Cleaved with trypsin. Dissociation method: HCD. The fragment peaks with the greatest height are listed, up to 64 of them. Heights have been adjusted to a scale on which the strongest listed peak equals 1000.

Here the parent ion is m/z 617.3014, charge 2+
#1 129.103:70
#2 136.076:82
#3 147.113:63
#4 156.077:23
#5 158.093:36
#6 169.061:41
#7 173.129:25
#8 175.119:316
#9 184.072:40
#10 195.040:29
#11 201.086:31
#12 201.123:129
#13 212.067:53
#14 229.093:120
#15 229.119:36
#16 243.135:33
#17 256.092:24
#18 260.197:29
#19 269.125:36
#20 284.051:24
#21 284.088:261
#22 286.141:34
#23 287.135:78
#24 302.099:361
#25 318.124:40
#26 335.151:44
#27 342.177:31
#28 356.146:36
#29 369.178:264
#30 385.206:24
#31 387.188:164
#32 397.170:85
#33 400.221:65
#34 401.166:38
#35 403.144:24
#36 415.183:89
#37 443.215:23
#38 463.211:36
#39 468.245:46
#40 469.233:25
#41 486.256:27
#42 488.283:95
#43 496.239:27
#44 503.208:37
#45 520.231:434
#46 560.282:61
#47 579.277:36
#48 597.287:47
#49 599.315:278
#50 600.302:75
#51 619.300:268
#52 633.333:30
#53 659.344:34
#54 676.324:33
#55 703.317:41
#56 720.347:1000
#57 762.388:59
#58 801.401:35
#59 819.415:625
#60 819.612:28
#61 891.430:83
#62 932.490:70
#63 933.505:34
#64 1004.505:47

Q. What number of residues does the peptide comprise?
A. Length: 11 residues.

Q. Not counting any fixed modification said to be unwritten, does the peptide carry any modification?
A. Yes. Present: carbamidomethylation on C10.

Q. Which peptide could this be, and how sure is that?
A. EGDIVTVGQC[Carbamidomethyl]R, probability 0.99

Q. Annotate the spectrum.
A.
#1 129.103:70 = ?
#2 136.076:82 = ?
#3 147.113:63 = ?
#4 156.077:23 = ?
#5 158.093:36 = y1-NH3+
#6 169.061:41 = b2-H2O+
#7 173.129:25 = int VT-CO
#8 175.119:316 = y1+
#9 184.072:40 = ?
#10 195.040:29 = ?
#11 201.086:31 = ?
#12 201.123:129 = int VT
#13 212.067:53 = ?
#14 229.093:120 = ?
#15 229.119:36 = int DI
#16 243.135:33 = ?
#17 256.092:24 = ?
#18 260.197:29 = ?
#19 269.125:36 = ?
#20 284.051:24 = ?
#21 284.088:261 = b3-H2O+
#22 286.141:34 = int GDI
#23 287.135:78 = ?
#24 302.099:361 = b3+
#25 318.124:40 = y2-NH3+
#26 335.151:44 = y2+
#27 342.177:31 = ?
#28 356.146:36 = ?
#29 369.178:264 = ?
#30 385.206:24 = int GDIV
#31 387.188:164 = a4+
#32 397.170:85 = b4-H2O+
#33 400.221:65 = ?
#34 401.166:38 = ?
#35 403.144:24 = ?
#36 415.183:89 = b4+
#37 443.215:23 = ?
#38 463.211:36 = y3+
#39 468.245:46 = ?
#40 469.233:25 = ?
#41 486.256:27 = ?
#42 488.283:95 = ?
#43 496.239:27 = b5-H2O+
#44 503.208:37 = y4-NH3+
#45 520.231:434 = y4+
#46 560.282:61 = ?
#47 579.277:36 = ?
#48 597.287:47 = b6-H2O+
#49 599.315:278 = ?
#50 600.302:75 = ?
#51 619.300:268 = y5+
#52 633.333:30 = ?
#53 659.344:34 = ?
#54 676.324:33 = ?
#55 703.317:41 = y6-NH3+
#56 720.347:1000 = y6+
#57 762.388:59 = ?
#58 801.401:35 = y7-H2O+
#59 819.415:625 = y7+
#60 819.612:28 = ?
#61 891.430:83 = ?
#62 932.490:70 = ?
#63 933.505:34 = ?
#64 1004.505:47 = ?

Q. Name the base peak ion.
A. The annotation at m/z 720.347 is y6+, which stands for the last 6 residues (TVGQCR), charge 1+.

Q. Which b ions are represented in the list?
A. b3 and b4.